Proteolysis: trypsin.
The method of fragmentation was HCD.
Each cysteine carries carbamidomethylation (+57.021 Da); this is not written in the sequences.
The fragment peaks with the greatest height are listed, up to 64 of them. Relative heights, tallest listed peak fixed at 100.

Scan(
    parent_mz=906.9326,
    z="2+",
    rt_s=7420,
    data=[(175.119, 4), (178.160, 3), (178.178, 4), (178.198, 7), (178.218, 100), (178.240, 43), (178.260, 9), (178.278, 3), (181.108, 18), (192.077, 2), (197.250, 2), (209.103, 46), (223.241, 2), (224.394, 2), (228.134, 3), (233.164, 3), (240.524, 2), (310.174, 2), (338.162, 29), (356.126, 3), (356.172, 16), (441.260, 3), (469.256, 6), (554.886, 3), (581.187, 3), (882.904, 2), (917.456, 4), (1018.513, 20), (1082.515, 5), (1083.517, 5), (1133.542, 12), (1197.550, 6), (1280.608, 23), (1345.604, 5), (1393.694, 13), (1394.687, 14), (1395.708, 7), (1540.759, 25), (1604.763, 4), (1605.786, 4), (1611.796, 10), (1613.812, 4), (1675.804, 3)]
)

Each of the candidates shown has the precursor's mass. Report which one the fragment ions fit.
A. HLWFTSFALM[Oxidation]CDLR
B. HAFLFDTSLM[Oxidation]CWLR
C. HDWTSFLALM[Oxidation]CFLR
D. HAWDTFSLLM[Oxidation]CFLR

B = HAFLFDTSLM[Oxidation]CWLR. The b and y ion matches total 2 for A, 8 for B, 2 for C and 4 for D.

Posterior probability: 99%
Interpreted peaks:
  175.119 y1
  181.108 a2
  209.103 b2
  338.162 b3-H2O
  356.172 b3
  441.260 a4
  469.256 b4
  1018.513 y8-CH4SO
  1082.515 y8
  1083.517 y8 13C
  1133.542 y9-CH4SO
  1197.550 y9
  1280.608 y10-CH4SO
  1393.694 y11-CH4SO
  1394.687 y11-CH4SO 13C
  1540.759 y12-CH4SO
  1604.763 y12
  1611.796 y13-CH4SO
  1675.804 y13